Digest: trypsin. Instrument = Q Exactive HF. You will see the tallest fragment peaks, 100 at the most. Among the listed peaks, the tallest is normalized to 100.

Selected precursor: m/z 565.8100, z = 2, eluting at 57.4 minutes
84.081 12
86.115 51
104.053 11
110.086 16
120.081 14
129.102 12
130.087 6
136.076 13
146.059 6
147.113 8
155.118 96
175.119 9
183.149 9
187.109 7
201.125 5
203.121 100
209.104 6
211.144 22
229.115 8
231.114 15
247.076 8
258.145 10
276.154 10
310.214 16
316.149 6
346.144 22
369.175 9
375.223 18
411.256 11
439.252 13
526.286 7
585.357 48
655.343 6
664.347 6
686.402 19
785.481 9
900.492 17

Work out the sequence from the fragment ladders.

Charge 2+ and m/z 565.8100 put the neutral mass of the precursor at 1129.605 Da.

From the C-terminus, the y series, with water plus one proton (19.018) as its origin:
y1 147.113: +128.095 = K
y2 276.154: +129.041 = E
y3 375.223: +99.069 = V
y5 585.357: +210.134 = possibly L/I + P
y6 686.402: +101.045 = T
y7 785.481: +99.079 = V
y8 900.492: +115.011 = D
Going from the last y ion to the whole peptide (MH+): 230.12 = possibly M + V

The b ions, taken from the N-terminus, build up from a proton (1.007):
b2 231.114: +230.107 = possibly E + T, or M + V
b3 346.144: +115.030 = D

What the steps support is [230.107]DVT[210.134]VEK; they leave the rest open.

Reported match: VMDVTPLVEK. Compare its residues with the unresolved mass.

230.107: VM, 230.109 by calculation
210.134: PL, 210.137 by calculation
Calculated mass 1129.605 Da; observed 1129.605 Da.

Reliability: 0.99
Peak labels: y1 = 147.113, y2 = 276.154, y3 = 375.223, y5 = 585.357, y6 = 686.402, y7 = 785.481, y8 = 900.492, b2 = 231.114, b3 = 346.144, y1-H2O = 129.102, y1-NH3 = 130.087, y2-H2O = 258.145, a2 = 203.121, int PL-CO = 183.149, int PL = 211.144, int VE = 229.115, int DVT = 316.149, int VTPL = 411.256, int PLVE = 439.252, K-NH3 immonium = 84.081, M immonium = 104.053